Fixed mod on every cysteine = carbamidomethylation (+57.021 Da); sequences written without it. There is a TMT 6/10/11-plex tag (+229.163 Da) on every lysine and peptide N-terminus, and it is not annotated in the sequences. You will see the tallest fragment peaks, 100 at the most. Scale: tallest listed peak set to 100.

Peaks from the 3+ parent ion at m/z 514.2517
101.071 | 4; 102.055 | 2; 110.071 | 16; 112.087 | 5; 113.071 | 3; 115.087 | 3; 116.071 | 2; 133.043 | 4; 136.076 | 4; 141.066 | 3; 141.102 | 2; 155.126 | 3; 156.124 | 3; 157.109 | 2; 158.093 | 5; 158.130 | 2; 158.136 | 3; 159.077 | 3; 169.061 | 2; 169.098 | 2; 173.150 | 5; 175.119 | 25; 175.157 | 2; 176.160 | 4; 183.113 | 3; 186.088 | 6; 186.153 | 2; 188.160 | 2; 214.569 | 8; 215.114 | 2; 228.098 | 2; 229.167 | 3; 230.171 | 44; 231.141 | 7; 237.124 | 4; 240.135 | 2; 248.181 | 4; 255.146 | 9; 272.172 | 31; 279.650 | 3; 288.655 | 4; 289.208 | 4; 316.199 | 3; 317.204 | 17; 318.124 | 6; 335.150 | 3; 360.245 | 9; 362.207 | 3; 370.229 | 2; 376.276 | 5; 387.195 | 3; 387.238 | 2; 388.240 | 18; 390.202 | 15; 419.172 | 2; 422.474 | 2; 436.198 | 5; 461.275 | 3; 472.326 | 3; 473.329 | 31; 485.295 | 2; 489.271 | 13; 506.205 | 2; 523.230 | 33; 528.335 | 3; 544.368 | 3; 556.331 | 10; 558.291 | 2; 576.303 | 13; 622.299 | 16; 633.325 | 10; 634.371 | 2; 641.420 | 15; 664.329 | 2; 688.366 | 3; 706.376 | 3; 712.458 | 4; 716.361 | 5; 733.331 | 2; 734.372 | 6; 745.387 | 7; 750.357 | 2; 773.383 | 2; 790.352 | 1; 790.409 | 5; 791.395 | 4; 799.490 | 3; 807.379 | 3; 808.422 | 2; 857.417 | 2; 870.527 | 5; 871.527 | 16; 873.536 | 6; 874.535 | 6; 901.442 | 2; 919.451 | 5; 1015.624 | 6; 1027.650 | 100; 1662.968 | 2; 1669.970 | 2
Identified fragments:
ion	m/z
intact tag	230.17
y4	523.23
y1	175.12
y5	622.30
b1	390.20
b2	489.27
b3	576.30
b4	633.33
b5	734.37
y2-NH3	318.12
y3	436.20
y1-NH3	158.09
b5-H2O	716.36
Imm-R-NH3	112.09
b7	919.45
Imm-Q	101.07
b6	791.40
Imm-C(cam)	133.04
a1	362.21
a2	461.28
y2	335.15
a5	706.38
y7	807.38
y6-NH3	733.33
y1-H2O	157.11
b6-H2O	773.38
y6	750.36
b3-H2O	558.29
y3-NH3	419.17
b7-H2O	901.44
y4-NH3	506.21
y7-NH3	790.35
What it could be:
1. CVSGTGQVSTCR, probability 99%
Modifications: only the fixed ones
Elemental formula: C57[13C]4H106N19[15N]O22S2
Error: -0.2 ppm
Intensity explained: 35%
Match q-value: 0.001
Protein: CBY1-interacting BAR domain-containing protein 1 (CIBAR1, A1XBS5)
Protein positions: 253-264
Species: Homo sapiens
Observed mass: 1539.733 Da
Order taken from the database: none

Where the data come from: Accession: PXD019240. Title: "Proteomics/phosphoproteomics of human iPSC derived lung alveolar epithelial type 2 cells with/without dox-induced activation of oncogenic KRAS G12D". The biological source of the sample is Homo sapiens. Digestion enzyme: trypsin. The instrument was Q Exactive HF-X. Processing: isotope clusters collapsed and converted to charge 1; other peaks left as measured.